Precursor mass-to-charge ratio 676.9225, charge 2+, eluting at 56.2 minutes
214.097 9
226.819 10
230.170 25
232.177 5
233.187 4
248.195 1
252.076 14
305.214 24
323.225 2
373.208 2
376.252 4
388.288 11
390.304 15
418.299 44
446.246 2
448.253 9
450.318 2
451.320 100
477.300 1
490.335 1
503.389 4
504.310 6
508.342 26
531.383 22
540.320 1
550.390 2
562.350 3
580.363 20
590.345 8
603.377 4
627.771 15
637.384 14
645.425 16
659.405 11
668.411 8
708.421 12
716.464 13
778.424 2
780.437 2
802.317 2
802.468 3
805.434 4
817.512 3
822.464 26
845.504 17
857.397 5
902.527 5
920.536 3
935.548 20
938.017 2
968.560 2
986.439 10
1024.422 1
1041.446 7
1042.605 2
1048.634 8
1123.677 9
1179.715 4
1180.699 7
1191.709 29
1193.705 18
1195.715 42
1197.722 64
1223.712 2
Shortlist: {"[TMTpro]-LINAEGK[TMTpro]": 0.75, "[TMTpro]-IINAEGK[TMTpro]": 0.20}
Observed mass: 1351.830 Da
Marked peaks (top candidate): 451.320 = y(1), 508.342 = y(2), 637.384 = y(3), 708.421 = y(4), 822.464 = y(5), 935.548 = y(6), 418.299 = b(1), 531.383 = b(2), 645.425 = b(3), 716.464 = b(4), 845.504 = b(5), 902.527 = b(6), 805.434 = y(5)-17, 390.304 = a(1), 503.389 = a(2), 817.512 = a(5), 668.411 = precursor-17^2, 305.214 = cleaved tag

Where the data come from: Source species: Bdellovibrio bacteriovorus HD100. Conditions of this sample: strain: HD100 and K-12 MG1655; material: cell pellet; genotype: wild type; medium: Ca/HEPES buffer. The peptides result from digestion with trypsin. Measured on Orbitrap Fusion Lumos.